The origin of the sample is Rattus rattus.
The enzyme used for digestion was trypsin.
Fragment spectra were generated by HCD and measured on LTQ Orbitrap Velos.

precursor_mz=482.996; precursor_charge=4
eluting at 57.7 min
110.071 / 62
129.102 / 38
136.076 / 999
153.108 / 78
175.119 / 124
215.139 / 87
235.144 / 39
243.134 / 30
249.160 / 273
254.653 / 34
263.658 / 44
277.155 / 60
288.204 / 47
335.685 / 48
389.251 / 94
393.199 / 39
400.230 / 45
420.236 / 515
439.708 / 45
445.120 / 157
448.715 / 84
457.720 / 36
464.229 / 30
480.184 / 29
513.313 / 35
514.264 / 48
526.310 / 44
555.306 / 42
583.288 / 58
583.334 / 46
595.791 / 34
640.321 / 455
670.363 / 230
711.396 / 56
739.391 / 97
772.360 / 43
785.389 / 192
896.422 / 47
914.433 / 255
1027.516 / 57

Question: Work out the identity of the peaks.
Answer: y1+ = 175.119; y2+ = 288.204; y3+ = 389.251; y4+ = 526.310; y4++ = 263.658; y5+ = 583.334; y6+ = 670.363; y6++ = 335.685; y7+ = 785.389; y7++ = 393.199; y8+ = 914.433; y8++ = 457.720; y9+ = 1027.516; y9++ = 514.264; y10++ = 595.791; b1+ = 420.236; b3+ = 640.321; b4+ = 739.391; y4-H2O++ = 254.653; y8-H2O+ = 896.422; y8-H2O++ = 448.715; a2+ = 555.306; a4+ = 711.396; TL internal = 215.139; LE internal = 243.134; YL-CO internal = 249.160; YL internal = 277.155; imm H = 110.071; imm Y = 136.076

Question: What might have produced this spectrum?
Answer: [iTRAQ8plex]-DYGVYLEDSGHTLR
Conf.: 99%

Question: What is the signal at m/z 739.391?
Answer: It is b4+ at m/z 739.391: the first 4 residues (DYGV), charge 1+.

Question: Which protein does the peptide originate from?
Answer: Peroxiredoxin-4 (Prdx4, Q9Z0V5, Rattus norvegicus), residues 189 to 202.